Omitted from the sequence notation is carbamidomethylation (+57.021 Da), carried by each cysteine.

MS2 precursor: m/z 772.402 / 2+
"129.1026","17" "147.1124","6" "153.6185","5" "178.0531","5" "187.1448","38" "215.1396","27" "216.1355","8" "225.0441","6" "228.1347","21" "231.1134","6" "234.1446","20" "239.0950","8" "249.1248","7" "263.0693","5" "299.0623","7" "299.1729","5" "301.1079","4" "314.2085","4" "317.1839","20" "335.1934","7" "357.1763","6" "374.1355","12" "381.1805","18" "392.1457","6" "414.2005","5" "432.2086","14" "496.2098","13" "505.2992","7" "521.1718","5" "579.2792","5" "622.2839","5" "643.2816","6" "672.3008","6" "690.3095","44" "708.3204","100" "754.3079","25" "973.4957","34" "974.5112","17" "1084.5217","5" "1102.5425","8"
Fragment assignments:
147.11: y1 +K
234.14: y2 +S
335.19: y3 +T
505.30: y5 +AV
973.50: y9
1102.54: y10 +E
215.14: b2 +TI
314.21: b3 +V
129.10: y1-H2O
216.14: y2-H2O
317.18: y3-H2O
1084.52: y10-H2O
187.14: a2
299.17: int(QAV)
357.18: int(VQE)
Leading candidate: TIVQEPENQAVTSK
Chance of being right: 99%
Modifications: none; Molecular formula: C65H110N18O25; Matched intensity: 37%; Backbone bonds with an ion: 8 of 13; Order not shown by the fragments: T1-I2, P6-Q9, A10-V11

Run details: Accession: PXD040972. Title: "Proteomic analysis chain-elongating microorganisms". Recorded for this sample: organism: Clostridium kluyveri-dominated enrichment culture; material: cell pellet; medium: mineral medium. Enzyme: trypsin. Measured on Q Exactive (HCD).